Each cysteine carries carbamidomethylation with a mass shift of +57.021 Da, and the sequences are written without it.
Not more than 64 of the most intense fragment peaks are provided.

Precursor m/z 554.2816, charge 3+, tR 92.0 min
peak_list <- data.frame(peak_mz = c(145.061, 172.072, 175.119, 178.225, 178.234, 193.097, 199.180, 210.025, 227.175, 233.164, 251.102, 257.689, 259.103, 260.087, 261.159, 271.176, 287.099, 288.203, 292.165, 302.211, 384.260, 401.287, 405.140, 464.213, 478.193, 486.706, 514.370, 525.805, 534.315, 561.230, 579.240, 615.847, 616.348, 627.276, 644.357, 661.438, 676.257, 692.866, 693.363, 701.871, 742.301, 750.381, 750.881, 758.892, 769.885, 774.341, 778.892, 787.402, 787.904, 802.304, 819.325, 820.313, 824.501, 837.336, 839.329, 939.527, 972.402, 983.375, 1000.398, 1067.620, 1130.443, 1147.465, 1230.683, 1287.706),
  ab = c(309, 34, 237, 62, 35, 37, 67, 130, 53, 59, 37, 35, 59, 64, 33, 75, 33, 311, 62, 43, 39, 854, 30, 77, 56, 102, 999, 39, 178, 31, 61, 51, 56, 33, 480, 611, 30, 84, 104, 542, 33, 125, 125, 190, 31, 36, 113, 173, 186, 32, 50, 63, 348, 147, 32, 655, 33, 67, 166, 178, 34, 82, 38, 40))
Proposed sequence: SGNN[Deamidated]GYKDYFLLLR
Reliability: 98%
Modifications: deamidation on N4
Calculated mass: 1659.8257 Da
Error: -1.6 ppm
Share of listed intensity explained: 90%
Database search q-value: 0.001
Peak labels: b_2 (145.061) | internal GN (172.072) | y_1 (175.119) | internal LL-28 (199.180) | internal LL (227.175) | internal FL-28 (233.164) | y_4^2+ (257.689) | b_3 (259.103) | internal FL (261.159) | y_2-17 (271.176) | internal GNN[Deamidated] (287.099) | y_2 (288.203) | internal YK (292.165) | y_3-17 (384.260) | y_3 (401.287) | internal N[Deamidated]GYK (464.213) | y_4 (514.370) | y_8-17^2+ (525.805) | y_8^2+ (534.315) | y_9^2+ (615.847) | y_9^2+ 13C (616.348) | y_10^2+ (644.357) | y_5 (661.438) | y_11-18^2+ (692.866) | y_11-17^2+ (693.363) | y_11^2+ (701.871) | y_12-17^2+ (750.381) | y_12-17^2+ 13C (750.881) | y_12^2+ (758.892) | y_13-17^2+ (778.892) | y_13^2+ (787.402) | y_13^2+ 13C (787.904) | b_8-18 (819.325) | b_8-17 (820.313) | y_6 (824.501) | b_8 (837.336) | y_7 (939.527) | a_9 (972.402) | b_9-17 (983.375) | b_9 (1000.398) | y_8 (1067.620) | b_10-17 (1130.443) | b_10 (1147.465) | y_9 (1230.683) | y_10 (1287.706)

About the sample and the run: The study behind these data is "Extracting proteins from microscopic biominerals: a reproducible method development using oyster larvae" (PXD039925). Organism: Magallana hongkongensis. Method development for extracting proteins from microscopic biominerals, using the larval shells of the Hong Kong oyster. Shell proteins were extracted and analysed by bottom-up proteomics to establish a reproducible workflow. Conditions of this sample: material: larval shell; time: larva. Proteins were cut into peptides with trypsin. The spectra come from Orbitrap Fusion Lumos, and fragmentation was by HCD.